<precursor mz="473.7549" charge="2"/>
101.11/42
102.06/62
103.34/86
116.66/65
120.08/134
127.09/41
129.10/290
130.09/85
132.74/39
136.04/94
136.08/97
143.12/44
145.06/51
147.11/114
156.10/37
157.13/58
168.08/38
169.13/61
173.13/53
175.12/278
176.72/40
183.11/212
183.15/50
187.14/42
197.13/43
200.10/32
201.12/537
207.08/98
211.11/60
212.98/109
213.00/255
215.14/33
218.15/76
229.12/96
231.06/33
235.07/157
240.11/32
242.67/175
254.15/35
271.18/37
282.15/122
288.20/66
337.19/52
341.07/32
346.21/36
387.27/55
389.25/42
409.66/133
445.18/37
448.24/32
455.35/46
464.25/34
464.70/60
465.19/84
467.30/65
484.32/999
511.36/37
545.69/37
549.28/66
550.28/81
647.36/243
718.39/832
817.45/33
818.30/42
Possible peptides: {"EVAM[Dioxidation]PVLR": 0.90}
Formula: C40H71N11O13S
Explained intensity: 56%
Cleavages seen: 6 of 7
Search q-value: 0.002
Measured neutral mass: 945.495 Da
Order not shown by the fragments: E1-V2
Fragment matches: 484.32 y4, 718.39 y6, 201.12 a2, 175.12 y1, 647.36 y5, 242.67 y4^2, 235.07 int AM[Dioxidation], 282.15 b3-H2O, 207.08 int AM[Dioxidation]-CO, 229.12 b2, 288.20 y2, 467.30 y4-NH3, 102.06 a1, 169.13 int PV-CO, 211.11 b2-H2O, 387.27 y3, 197.13 int PV, 445.18 b4-H2O, 271.18 y2-NH3

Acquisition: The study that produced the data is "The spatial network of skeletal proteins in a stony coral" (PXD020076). Species: Stylophora pistillata. Digestion enzyme: trypsin. Which instrument? Q Exactive HF.